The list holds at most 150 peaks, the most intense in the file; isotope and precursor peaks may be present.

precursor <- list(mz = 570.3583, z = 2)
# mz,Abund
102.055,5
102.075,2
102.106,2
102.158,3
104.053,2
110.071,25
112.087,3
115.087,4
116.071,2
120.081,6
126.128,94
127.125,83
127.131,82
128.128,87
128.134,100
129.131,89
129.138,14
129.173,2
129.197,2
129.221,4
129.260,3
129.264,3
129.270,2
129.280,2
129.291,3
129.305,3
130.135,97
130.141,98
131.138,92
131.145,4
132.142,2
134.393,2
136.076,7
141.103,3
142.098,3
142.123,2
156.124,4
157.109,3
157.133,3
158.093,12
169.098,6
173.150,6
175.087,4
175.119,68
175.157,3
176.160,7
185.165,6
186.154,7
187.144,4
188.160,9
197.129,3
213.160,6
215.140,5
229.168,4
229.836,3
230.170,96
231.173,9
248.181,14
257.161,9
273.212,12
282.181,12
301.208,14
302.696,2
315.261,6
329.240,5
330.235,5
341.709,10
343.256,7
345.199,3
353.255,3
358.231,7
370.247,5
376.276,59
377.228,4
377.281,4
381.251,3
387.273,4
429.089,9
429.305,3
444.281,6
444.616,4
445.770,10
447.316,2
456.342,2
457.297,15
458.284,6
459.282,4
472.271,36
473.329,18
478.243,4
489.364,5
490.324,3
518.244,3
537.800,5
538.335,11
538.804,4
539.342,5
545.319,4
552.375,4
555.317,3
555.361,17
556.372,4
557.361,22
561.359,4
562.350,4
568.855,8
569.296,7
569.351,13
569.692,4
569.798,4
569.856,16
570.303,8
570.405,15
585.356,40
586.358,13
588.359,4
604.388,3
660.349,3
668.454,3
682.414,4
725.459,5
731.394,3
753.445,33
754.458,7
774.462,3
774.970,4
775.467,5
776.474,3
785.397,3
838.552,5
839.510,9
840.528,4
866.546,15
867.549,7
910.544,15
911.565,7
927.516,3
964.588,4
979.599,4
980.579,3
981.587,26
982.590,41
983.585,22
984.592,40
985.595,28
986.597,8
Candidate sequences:
1. (tmt)-AGNIPALVR | 99%
PTMs: a TMT 6/10/11-plex tag on the N-terminus | Chemical formula: C48[13C]4H91N14[15N]O13 | Monoisotopic mass: 1138.7025 Da | Matched intensity: 63% | Source protein: Exportin-2 (Cse1l, A0ABK0L107) | Protein positions: 698-706 | Order taken from the database: L7-V8
Identified fragments: {"112.087": "imm R-17", "126.128": "tag reporter", "127.125": "tag reporter", "127.131": "tag reporter", "128.128": "tag reporter", "128.134": "tag reporter", "129.131": "tag reporter", "129.138": "tag reporter", "130.135": "tag reporter", "130.141": "tag reporter", "131.138": "tag reporter", "131.145": "tag reporter", "132.142": "tag reporter isotope", "157.109": "y1-18", "158.093": "y1-17", "175.119": "y1", "230.170": "intact tag", "231.173": "intact tag isotope", "257.161": "y2-17", "273.212": "a1", "282.181": "internal-IPA", "301.208": "b1", "330.235": "a2", "358.231": "b2", "370.247": "y3-17", "381.251": "internal-PALV", "387.273": "y3", "444.281": "a3", "472.271": "b3", "538.335": "y5-17", "539.342": "y5-17 isotope", "555.361": "y5", "557.361": "a4", "561.359": "precursor-18^2", "585.356": "b4", "586.358": "b4 isotope", "668.454": "y6", "682.414": "b5", "753.445": "b6", "839.510": "y8"}

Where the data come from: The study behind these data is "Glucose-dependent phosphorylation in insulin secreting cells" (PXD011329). The sample is from Rattus norvegicus. Experimental condition: strain: INS-1E; material: cell lysate; medium: Krebs-Ringer bicarbonate HEPES buffer; multiplexed conditions: high glucose 16.7 mM and low glucose 2.5 mM at 5, 30 and 60 min. The protein sample was treated with trypsin for digestion. The mass spectrometer was LTQ Orbitrap Elite.